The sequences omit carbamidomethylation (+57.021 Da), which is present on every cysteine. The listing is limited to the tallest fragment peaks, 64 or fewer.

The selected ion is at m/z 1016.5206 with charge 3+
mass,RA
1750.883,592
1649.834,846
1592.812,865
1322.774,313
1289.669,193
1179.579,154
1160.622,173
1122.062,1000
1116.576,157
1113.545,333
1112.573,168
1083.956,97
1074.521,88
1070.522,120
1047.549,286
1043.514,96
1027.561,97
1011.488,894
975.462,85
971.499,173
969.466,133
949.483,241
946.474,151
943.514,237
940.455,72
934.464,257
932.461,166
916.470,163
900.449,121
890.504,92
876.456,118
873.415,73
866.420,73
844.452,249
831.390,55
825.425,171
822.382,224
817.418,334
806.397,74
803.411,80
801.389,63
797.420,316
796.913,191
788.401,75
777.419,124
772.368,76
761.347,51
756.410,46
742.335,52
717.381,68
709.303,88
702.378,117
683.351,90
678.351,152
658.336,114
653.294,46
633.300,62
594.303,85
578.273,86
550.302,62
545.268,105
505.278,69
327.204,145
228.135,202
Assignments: 228.135: b2+, 327.204: b3+, 550.302: y4+, 678.351: y5+, 777.419: y6+, 788.401: y13-NH3++, 796.913: y13++, 797.420: y13++ 13C, 825.425: y14++, 890.504: y7+, 949.483: y16++, 1027.561: y8+, 1070.522: b19-H2O++, 1113.545: y19-NH3++, 1122.062: y19++, 1179.579: y20++, 1592.812: y13+, 1649.834: b15+, 1750.883: y15+
Assignment: VQVLSYDPTFFTGPPNQEHLVQQFQK (confidence 99%)
Mods: none | Chemical formula: C141H207N35O41 | Calculated mass: 3046.5189 Da | Error: +6.9 ppm | Explained intensity: 47% | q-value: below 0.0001 | Source protein: Diphthamide biosynthesis protein (BN1205_070480, B9QLS6) | Location: 900-925 | Neutral mass: 3046.540 Da

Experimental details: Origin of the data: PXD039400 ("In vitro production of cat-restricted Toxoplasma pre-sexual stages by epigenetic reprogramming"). Organisms in this study: Homo sapiens and Toxoplasma gondii RH. The study tests whether the transcription factors AP2XII-1 and AP2XI-2 repress merozoite genes in Toxoplasma tachyzoites. Human fibroblasts were infected with an RH strain in which both factors carry auxin-inducible degrons. The cells were treated with indole-3-acetic acid for 24, 32 or 48 h or mock-treated, and whole-proteome changes were measured in three biological replicates per condition. Recorded for this sample: strain: RH AP2XII-1 mAID / AP2XI-2 mAID; material: infected human foreskin fibroblast cells; genotype: AP2XII-1 and AP2XI-2 conditional double knockdown (auxin-inducible degron); treatment: indole-3-acetic acid (AP2 depletion); time: 48 h; medium: DMEM with 10% fetal bovine serum. The digestion used trypsin. Note that the instrument was Q Exactive HF.